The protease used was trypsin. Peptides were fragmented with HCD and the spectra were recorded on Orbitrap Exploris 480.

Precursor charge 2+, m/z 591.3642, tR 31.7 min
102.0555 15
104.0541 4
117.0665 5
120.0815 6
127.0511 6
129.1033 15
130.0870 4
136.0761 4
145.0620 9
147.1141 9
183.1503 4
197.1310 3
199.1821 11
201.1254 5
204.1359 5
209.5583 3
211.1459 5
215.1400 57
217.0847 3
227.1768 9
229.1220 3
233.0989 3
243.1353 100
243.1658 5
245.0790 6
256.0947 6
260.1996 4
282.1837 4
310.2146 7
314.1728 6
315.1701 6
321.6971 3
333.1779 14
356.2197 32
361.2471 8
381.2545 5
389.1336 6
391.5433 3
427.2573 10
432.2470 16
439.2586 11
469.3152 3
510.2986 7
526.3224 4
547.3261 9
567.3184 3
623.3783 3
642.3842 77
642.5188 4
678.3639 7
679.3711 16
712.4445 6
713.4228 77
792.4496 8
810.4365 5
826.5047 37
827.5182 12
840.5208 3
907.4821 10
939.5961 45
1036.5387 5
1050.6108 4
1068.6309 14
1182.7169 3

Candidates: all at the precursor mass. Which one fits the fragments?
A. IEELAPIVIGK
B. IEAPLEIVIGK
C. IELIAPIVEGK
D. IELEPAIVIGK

Choice C, IELIAPIVEGK.

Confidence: secure, 99%
Explained peaks: 102.0555 -> Imm-E | 129.1033 -> y(1)-H2O | 130.0870 -> y(1)-NH3 | 147.1141 -> y(1) | 183.1503 -> internal PI-CO | 199.1821 -> internal LI-CO | 204.1359 -> y(2) | 211.1459 -> internal PI | 215.1400 -> a(2) | 227.1768 -> internal LI | 243.1353 -> b(2) | 282.1837 -> internal IAP | 310.2146 -> internal PIV | 315.1701 -> y(3)-H2O | 321.6971 -> y(6)++ | 333.1779 -> y(3) | 356.2197 -> b(3) | 381.2545 -> internal APIV | 427.2573 -> internal ELIA | 432.2470 -> y(4) | 439.2586 -> internal PIVE | 642.3842 -> y(6) | 713.4228 -> y(7) | 826.5047 -> y(8) | 939.5961 -> y(9) | 1050.6108 -> y(10)-H2O | 1068.6309 -> y(10)